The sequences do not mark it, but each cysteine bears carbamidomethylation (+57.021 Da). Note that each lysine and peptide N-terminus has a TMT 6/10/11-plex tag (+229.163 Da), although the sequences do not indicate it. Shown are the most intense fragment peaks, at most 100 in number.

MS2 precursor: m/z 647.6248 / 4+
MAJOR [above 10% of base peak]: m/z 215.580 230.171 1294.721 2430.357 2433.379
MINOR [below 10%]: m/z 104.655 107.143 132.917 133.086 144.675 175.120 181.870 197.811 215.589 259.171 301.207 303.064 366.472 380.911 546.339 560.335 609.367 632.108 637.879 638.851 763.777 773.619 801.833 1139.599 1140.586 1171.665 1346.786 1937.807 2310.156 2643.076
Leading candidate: ASGKTSQVGAASAPAKESPR [90%]
Mods: only the fixed ones; Formula: C102[13C]12H194N29[15N]3O35; Precursor mass error: +0.1 ppm; Matched intensity: 11%; Species: Homo sapiens; Order taken from the database: S2-V8, S12-P19
Fragment ions: {"intact tag": 230.171, "y1": 175.120, "b9^2": 637.879, "b1": 301.207, "y9": 1171.665, "b8^2": 609.367}

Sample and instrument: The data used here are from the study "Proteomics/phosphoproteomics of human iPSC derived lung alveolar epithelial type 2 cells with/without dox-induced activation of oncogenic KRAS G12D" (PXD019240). The sample material stems from Homo sapiens. Experimental condition: strain: iPSC line with NKX2-1 GFP and SFTPC tdTomato reporters; material: iPSC-derived alveolar epithelial type 2 cells; genotype: doxycycline-inducible KRAS G12D in AAVS1; extract: whole proteome; tmt mix: doxycycline vs vehicle. Peptides were produced with trypsin as the protease. Spectrometer: Q Exactive HF-X. Processing: isotope clusters collapsed and converted to charge 1; other peaks left as measured.